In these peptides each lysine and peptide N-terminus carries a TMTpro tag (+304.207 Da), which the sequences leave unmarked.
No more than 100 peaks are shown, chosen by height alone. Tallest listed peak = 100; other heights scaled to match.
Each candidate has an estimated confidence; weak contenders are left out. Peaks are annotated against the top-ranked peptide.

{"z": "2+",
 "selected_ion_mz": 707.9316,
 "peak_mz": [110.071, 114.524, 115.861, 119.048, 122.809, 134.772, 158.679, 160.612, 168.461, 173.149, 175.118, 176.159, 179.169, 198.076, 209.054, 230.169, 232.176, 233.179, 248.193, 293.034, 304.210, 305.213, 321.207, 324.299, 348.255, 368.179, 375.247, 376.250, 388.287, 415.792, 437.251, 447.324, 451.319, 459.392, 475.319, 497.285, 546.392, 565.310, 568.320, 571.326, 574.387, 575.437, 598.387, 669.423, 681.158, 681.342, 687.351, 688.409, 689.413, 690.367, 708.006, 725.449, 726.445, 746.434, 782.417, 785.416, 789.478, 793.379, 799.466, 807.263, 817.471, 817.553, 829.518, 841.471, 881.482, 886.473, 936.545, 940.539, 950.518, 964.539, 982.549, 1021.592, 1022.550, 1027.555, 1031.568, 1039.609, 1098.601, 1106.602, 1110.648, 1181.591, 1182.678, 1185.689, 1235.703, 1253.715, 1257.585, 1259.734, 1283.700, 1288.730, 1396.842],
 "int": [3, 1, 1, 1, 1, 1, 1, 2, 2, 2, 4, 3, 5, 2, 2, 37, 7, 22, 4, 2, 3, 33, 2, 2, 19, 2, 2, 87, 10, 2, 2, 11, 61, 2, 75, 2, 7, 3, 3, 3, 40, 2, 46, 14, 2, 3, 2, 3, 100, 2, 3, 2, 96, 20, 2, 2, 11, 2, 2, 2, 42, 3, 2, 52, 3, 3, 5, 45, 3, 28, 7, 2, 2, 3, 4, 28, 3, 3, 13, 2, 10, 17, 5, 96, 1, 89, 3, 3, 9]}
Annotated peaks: 451.32 is y1 +K, 598.39 is y2 +F, 669.42 is y3 +A, 726.45 is y4 +G, 841.47 is y5 +D, 940.54 is y6 +V, 1039.61 is y7 +V, 376.25 is b1 +A, 475.32 is b2 +V, 574.39 is b3 +V, 689.41 is b4 +D, 746.43 is b5 +G, 817.47 is b6 +A, 964.54 is b7 +F, 1021.59 is y7-H2O, 799.47 is b6-H2O, 348.26 is a1, 447.32 is a2, 546.39 is a3, 789.48 is a6, 936.55 is a7, 305.21 is cleaved tag
Putative IDs:
  AVVDGAFK (confident)
Matched intensity: 64%
Cleavages seen: 7 of 7
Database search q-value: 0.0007
Peptide ends: one end was not made by the enzyme
Stretches of unproven order: none

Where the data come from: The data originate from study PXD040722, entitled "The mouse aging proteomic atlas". This one is from Mus musculus. Proteomic atlas of aging across eight mouse tissues (aorta, brain, heart, kidney, liver, lung, gastrocnemius muscle, abdominal skin) from male mice aged 6, 15, 24 and 30 months, with 4 biological replicates per age. Whole-tissue lysates and, for five tissues, a low-soluble protein-enriched fraction were analysed with TMT16plex labelling, so each multiplexed run combines all ages. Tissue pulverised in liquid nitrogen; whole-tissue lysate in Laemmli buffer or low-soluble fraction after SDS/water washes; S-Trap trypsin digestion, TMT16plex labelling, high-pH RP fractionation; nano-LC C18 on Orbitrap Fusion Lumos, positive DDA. The sample: strain: C57BL/6J; genotype: wild type; mixed in run: ages 6, 15, 24 and 30 months. Cleaved with trypsin. Mass spectrometer used: Orbitrap Fusion Lumos.